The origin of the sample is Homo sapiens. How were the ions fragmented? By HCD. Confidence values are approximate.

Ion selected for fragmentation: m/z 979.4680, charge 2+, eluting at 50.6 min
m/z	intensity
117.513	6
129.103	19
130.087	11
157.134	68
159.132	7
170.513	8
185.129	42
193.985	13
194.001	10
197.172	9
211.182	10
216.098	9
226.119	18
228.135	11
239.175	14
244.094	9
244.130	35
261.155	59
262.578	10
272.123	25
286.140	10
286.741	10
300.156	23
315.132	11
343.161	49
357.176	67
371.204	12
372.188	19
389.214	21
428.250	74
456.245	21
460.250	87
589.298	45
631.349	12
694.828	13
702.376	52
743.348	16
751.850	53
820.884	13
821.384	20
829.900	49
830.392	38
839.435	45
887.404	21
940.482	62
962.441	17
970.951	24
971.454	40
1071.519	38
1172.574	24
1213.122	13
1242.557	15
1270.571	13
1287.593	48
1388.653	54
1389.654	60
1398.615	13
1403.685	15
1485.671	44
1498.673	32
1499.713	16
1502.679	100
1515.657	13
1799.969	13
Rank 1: AIDGVNTDTMTHLEAQNK 99%
Formula: C80H132N24O31S
Monoisotopic mass: 1956.9211 Da
Error: +0.2 ppm
Matched intensity: 79%
Bonds covered: 15 of 17
Protein: LIM domain-binding protein 3 (LDB3, O75112)
Species: Homo sapiens
What each peak is: y1-H2O at 129.103, y1-NH3 at 130.087, a2 at 157.134, b2 at 185.129, internal NT at 216.098, y2-NH3 at 244.130, y2 at 261.155, internal DGV at 272.123, internal IDG at 286.140, b3 at 300.156, b4 at 357.176, y3-H2O at 371.204, y3-NH3 at 372.188, y3 at 389.214, a5 at 428.250, b5 at 456.245, y4 at 460.250, y5 at 589.298, y12++ at 694.828, y6 at 702.376, y13++ at 751.850, y15-H2O++ at 820.884, y15-NH3++ at 821.384, y15++ at 829.900, y7 at 839.435, b9 at 887.404, y8 at 940.482, parent-NH3++ at 970.951, parent-NH3++ 13C at 971.454, y9 at 1071.519, y10 at 1172.574, y11-NH3 at 1270.571, y11 at 1287.593, y12 at 1388.653, y12 13C at 1389.654, y13-NH3 at 1485.671, b14 at 1498.673, y13 at 1502.679